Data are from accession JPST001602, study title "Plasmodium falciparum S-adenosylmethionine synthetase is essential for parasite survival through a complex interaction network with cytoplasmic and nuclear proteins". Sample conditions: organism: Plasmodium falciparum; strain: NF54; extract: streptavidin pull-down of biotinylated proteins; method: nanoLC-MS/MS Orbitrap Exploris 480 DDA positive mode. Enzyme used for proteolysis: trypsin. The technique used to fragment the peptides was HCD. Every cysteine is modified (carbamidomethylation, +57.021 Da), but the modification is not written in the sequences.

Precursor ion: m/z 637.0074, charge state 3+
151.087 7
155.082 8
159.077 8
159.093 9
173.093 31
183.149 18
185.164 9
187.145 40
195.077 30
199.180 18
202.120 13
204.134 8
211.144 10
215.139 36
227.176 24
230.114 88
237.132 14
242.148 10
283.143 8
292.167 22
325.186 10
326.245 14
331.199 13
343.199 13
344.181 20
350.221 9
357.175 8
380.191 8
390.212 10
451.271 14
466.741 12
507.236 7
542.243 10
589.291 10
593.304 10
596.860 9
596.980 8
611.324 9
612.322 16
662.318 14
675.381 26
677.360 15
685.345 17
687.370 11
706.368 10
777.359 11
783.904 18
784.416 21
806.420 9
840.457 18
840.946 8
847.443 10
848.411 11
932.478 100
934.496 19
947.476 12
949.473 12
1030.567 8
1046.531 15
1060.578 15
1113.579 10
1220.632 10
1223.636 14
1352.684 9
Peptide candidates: {"TQITLEYKPEISDMLK": "99%"}
Mods: none
Formula: C85H141N19O28S
Matched intensity: 35%
Bonds covered: 8 of 15
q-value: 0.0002
Precursor neutral mass: 1908.000 Da
Residues whose order the peaks leave open: T1-Q2, T4-L5, P9-E10, S12-K16
Peak labels: a2 (202.120) | b2 (230.114) | b3-H2O (325.186) | b3 (343.199) | internal TLE (344.181) | y8²⁺ (466.741) | y5 (593.304) | y10²⁺ (612.322) | y6 (706.368) | y13²⁺ (783.904) | y14²⁺ (840.457) | y8 (932.478) | y9 (1060.578) | y10 (1223.636) | y11 (1352.684)